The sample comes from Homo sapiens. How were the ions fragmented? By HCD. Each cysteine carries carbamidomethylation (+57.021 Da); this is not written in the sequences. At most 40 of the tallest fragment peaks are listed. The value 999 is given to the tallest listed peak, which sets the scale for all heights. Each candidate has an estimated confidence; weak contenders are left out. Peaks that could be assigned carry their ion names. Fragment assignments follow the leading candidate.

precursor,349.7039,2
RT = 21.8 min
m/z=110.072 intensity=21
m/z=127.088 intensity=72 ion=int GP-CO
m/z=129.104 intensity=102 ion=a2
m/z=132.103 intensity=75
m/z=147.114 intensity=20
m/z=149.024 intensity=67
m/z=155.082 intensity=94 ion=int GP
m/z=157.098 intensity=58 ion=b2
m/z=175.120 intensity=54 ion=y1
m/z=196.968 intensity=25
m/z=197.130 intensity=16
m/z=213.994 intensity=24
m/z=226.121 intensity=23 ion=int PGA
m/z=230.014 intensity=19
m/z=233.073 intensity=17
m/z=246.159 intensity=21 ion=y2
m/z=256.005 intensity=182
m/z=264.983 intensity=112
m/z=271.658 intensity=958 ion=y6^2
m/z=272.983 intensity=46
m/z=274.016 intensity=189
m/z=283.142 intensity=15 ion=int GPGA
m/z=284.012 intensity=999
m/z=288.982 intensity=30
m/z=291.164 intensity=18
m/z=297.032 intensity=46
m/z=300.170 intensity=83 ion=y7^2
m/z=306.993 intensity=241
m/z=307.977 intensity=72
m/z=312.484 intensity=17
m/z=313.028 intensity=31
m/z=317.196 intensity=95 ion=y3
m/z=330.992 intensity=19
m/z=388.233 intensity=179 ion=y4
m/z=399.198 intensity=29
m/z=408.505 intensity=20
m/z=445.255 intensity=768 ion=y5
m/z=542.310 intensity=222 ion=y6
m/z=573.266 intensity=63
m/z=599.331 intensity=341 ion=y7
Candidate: VGPGAAAR (0.99)
Mods: none
Elemental formula: C29H51N11O9
Precursor mass error: +8.8 ppm
Explained intensity: 56%
Cleavages seen: 7 of 7
Organism: Homo sapiens
Residues whose order the peaks leave open: none